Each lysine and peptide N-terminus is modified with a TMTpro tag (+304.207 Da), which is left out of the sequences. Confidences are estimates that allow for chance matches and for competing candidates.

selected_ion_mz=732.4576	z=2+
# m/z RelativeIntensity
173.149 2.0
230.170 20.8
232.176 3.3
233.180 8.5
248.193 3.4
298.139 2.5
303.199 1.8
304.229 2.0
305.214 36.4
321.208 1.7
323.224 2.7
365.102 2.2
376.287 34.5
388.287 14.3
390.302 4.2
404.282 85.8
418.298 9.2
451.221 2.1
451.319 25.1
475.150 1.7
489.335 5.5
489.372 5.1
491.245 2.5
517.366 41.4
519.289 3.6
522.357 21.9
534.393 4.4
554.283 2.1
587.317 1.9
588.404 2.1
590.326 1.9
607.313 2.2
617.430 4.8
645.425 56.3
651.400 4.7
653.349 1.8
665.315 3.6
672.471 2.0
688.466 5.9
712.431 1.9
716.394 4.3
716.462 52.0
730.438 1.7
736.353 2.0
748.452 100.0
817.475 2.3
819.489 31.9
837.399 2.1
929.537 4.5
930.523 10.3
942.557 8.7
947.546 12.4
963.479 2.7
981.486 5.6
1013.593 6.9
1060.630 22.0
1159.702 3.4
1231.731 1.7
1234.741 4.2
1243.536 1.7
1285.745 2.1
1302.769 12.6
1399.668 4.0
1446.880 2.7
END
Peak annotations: 451.319 is y1 +K, 522.357 is y2 +A, 651.400 is y3 +E, 748.452 is y4 +P, 819.489 is y5 +A, 947.546 is y6 +Q, 1060.630 is y7 +I, 404.282 is b1 +V, 517.366 is b2 +I, 645.425 is b3 +Q, 716.462 is b4 +A, 942.557 is b6 +PE, 1013.593 is b7 +A, 730.438 is y4-H2O, 929.537 is y6-H2O, 930.523 is y6-NH3, 376.287 is a1, 489.372 is a2, 617.430 is a3, 688.466 is a4, 298.139 is internal APE, 305.214 is intact tag
Match: VIQAPEAK
How sure: 99%
Formula: C54[13C]14H116N12[15N]4O18; Calculated mass: 1462.9005 Da; Precursor mass error: +0.1 ppm; Intensity explained: 77%; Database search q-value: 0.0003; Taxon: Mus musculus; Observed mass: 1462.901 Da; Order not shown by the fragments: none

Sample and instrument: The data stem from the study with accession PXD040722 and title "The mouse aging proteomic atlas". Species sampled: Mus musculus. Conditions of this sample: strain: C57BL/6J; genotype: wild type; mixed in run: ages 6, 15, 24 and 30 months. The digest was prepared with trypsin. The data come from Orbitrap Fusion Lumos.